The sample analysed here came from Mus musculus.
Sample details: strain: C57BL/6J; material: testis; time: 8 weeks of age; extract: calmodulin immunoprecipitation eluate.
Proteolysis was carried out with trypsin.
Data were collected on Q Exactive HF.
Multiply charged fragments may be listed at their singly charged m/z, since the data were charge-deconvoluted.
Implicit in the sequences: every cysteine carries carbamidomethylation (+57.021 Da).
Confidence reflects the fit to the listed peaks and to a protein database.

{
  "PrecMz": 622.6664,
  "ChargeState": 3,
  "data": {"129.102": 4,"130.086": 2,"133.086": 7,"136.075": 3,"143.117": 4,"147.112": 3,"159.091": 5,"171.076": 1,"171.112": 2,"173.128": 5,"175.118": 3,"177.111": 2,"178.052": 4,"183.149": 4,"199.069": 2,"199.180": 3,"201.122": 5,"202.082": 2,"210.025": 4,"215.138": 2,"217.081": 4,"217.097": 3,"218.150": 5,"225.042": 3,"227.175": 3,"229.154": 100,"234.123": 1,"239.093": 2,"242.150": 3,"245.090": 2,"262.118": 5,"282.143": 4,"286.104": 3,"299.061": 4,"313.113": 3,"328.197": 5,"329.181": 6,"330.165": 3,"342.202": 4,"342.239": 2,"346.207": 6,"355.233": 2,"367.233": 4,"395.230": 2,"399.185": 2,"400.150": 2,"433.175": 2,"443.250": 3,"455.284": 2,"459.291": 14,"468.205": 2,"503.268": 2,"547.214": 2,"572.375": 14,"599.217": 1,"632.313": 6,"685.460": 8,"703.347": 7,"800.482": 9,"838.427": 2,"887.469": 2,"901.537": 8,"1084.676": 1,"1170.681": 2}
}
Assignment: FNSESLSSLTDILIQAK (prob. 99%)
Molecular formula: C82H136N20O29 | Calculated monoisotopic mass: 1864.9782 Da | Share of listed intensity explained: 34% | Bonds covered: 9 of 16 | Neutral mass: 1864.977 Da | Residues the ladder does not order: F1-N2, S3-L9
Fragment annotation:
129.102	y1-H2O
130.086	y1-NH3
147.112	y1
201.122	y2-NH3
218.150	y2
234.123	a2
245.090	b2-NH3
262.118	b2
328.197	y3-H2O
329.181	y3-NH3
330.165	ESL internal
342.202	DIL internal
346.207	y3
355.233	LIQ internal
443.250	LTDI internal
455.284	DILI internal
459.291	y4
547.214	b5-H2O
572.375	y5
685.460	y6
800.482	y7
901.537	y8
1170.681	y11-H2O